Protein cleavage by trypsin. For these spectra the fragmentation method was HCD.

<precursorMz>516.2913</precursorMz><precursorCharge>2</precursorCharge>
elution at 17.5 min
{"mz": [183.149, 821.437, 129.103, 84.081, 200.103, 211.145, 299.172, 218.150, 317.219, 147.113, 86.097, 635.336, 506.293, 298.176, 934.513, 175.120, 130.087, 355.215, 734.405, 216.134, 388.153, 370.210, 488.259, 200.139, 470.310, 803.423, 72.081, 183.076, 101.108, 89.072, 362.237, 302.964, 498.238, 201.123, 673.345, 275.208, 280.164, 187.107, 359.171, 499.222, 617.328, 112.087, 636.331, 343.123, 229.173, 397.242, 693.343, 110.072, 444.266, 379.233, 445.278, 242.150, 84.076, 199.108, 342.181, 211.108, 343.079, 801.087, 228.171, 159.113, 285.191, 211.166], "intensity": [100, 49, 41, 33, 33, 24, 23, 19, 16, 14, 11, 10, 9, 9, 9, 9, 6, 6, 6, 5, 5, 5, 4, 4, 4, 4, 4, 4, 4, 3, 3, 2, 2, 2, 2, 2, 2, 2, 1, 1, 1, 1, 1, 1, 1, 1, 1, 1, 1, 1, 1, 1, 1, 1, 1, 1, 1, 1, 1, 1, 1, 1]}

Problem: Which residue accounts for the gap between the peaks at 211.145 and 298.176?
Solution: The gap amounts to 87.031; the matching residue is serine (S) at residue mass 87.032.

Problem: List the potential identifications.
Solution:
1. PISVEGSSKK (firm)

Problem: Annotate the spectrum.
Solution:
- immonium V, 72.081
- immonium K-NH3, 84.081
- immonium L/I, 86.097
- immonium K, 101.108
- y1-H2O+, 129.103
- y1-NH3+, 130.087
- y1+, 147.113
- internal-SV-CO, 159.113
- a2+, 183.149
- internal-SV, 187.107
- internal-IS, 201.123
- b2+, 211.145
- internal-SK, 216.134
- y2+, 275.208
- b3-H2O+, 280.164
- b3+, 298.176
- y3+, 362.237
- b4-H2O+, 379.233
- b4+, 397.242
- y5+, 506.293
- y6-H2O+, 617.328
- y6+, 635.336
- y7+, 734.405
- y8-H2O+, 803.423
- y8+, 821.437
- y9+, 934.513

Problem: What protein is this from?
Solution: Calcyclin-binding protein (CACYBP, Q9HB71), residues 135 to 144.

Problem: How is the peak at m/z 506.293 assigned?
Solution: Ion y5+ is the peak at m/z 506.293: the last 5 residues (GSSKK), charge 1+.

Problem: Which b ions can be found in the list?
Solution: b2, b3 and b4.

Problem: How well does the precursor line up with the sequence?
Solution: Expected m/z 516.2902; deviation +2.1 ppm.